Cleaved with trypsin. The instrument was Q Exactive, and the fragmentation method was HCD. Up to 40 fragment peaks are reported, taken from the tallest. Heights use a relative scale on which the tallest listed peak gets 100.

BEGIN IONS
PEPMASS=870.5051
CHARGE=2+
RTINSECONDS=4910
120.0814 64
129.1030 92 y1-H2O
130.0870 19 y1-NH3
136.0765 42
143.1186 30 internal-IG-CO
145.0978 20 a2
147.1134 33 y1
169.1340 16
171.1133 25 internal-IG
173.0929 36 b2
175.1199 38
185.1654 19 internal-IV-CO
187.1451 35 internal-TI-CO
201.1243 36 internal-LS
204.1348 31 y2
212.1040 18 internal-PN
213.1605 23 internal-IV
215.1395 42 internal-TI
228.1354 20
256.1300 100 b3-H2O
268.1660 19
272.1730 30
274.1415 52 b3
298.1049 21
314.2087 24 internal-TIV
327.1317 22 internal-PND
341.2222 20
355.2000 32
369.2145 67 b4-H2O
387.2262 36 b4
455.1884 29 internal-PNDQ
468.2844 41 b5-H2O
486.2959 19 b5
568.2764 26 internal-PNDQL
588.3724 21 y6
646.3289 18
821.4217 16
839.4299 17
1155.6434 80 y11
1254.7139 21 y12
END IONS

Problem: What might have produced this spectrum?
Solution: {"TATIVVPNDQLSLAIGK": "99%"}